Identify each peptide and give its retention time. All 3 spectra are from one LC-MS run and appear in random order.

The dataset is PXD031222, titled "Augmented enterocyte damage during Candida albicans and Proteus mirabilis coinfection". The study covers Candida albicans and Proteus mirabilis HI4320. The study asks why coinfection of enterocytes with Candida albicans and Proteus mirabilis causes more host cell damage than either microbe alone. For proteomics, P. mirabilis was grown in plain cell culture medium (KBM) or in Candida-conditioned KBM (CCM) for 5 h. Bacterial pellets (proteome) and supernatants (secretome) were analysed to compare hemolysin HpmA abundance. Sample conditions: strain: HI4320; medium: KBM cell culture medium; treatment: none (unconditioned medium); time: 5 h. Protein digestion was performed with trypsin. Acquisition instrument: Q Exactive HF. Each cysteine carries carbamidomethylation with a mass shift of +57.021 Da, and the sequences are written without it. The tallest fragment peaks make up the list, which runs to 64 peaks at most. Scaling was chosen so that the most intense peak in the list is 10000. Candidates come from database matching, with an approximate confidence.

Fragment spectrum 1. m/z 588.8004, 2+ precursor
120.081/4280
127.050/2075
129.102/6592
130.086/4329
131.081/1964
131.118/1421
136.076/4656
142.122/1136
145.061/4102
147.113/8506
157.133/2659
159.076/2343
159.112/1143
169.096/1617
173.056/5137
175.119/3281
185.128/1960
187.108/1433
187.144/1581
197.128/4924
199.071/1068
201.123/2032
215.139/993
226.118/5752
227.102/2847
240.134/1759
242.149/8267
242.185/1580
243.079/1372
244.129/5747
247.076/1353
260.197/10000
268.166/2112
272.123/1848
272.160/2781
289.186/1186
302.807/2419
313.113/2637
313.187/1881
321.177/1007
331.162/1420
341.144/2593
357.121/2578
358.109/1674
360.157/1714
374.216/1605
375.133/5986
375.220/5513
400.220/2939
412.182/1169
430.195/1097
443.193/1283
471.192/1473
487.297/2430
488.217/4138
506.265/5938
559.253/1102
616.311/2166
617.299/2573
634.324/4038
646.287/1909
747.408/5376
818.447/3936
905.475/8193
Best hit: N[Deamidated]GVSALQMDIK
Estimated probability: 99%
Interpreted peaks: {"129.102": "y1-H2O", "130.086": "y1-NH3", "131.081": "int(SA-CO)", "145.061": "a2", "147.113": "y1", "157.133": "int(AL-CO)", "159.076": "int(SA)", "159.112": "int(VS-CO)", "169.096": "int(VS-H2O)", "173.056": "b2", "185.128": "int(AL)", "187.108": "int(VS)", "242.149": "int(LQ)", "242.185": "y2-H2O", "244.129": "a3", "247.076": "int(MD)", "260.197": "y2", "272.123": "b3", "272.160": "int(SAL)", "313.187": "int(ALQ)", "341.144": "b4-H2O", "360.157": "int(MDI)", "375.133": "int(QMD)", "375.220": "y3", "400.220": "int(SALQ)", "412.182": "b5-H2O", "430.195": "b5", "488.217": "int(LQMD)", "506.265": "y4", "616.311": "y5-H2O", "617.299": "y5-NH3", "634.324": "y5", "747.408": "y6", "818.447": "y7", "905.475": "y8"}
Recorded at 89.0 min

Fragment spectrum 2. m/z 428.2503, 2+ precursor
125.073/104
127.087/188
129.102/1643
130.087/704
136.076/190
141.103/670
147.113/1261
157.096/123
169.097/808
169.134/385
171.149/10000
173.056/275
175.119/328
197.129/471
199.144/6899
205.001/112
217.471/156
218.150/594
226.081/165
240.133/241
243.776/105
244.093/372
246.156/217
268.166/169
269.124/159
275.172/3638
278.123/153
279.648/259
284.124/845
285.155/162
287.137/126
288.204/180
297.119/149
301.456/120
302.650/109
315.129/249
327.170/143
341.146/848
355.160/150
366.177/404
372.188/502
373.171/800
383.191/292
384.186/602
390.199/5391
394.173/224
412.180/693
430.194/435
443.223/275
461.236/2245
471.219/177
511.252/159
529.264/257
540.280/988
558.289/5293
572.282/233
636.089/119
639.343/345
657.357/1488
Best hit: VVVPAN[Deamidated]GAK
Estimated probability: 99%
Interpreted peaks: {"129.102": "y1-H2O", "130.087": "y1-NH3", "141.103": "int(PA-CO)", "147.113": "y1", "169.097": "int(PA)", "169.134": "int(VP-CO)", "171.149": "a2", "173.056": "int(N[Deamidated]G)", "197.129": "int(VP)", "199.144": "b2", "218.150": "y2", "244.093": "int(AN[Deamidated]G)", "268.166": "int(VPA)", "275.172": "y3", "279.648": "y6 2+", "284.124": "int(PAN[Deamidated])", "315.129": "int(AN[Deamidated]GA)", "341.146": "int(PAN[Deamidated]G)", "372.188": "y4-H2O", "373.171": "y4-NH3", "383.191": "int(VPAN[Deamidated])", "390.199": "y4", "412.180": "int(PAN[Deamidated]GA)", "461.236": "y5", "558.289": "y6", "657.357": "y7"}
Recorded at 20.9 min

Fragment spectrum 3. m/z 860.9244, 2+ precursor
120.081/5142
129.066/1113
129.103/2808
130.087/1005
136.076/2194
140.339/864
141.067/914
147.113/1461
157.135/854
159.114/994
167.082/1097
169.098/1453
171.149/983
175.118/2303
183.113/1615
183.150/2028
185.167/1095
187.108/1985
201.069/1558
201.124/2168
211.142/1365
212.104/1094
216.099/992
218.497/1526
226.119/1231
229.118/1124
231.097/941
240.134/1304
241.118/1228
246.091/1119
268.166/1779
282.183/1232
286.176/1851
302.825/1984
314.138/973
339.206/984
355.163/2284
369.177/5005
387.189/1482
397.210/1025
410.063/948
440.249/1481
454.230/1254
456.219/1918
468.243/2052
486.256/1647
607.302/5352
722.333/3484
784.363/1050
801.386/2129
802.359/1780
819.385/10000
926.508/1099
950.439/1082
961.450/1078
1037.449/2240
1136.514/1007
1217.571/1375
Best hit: ADISVVVSMPN[Deamidated]GSTNTK
Estimated probability: 95%
Interpreted peaks: {"129.103": "y1-H2O", "130.087": "y1-NH3", "147.113": "y1", "268.166": "int(SVV-H2O)", "286.176": "int(SVV)", "369.177": "b4-H2O", "387.189": "b4", "468.243": "b5-H2O", "486.256": "b5", "607.302": "y6", "722.333": "y7", "802.359": "y8-NH3", "819.385": "y8", "950.439": "y9", "1037.449": "y10", "1136.514": "y11", "1217.571": "y12-H2O"}
Recorded at 89.0 min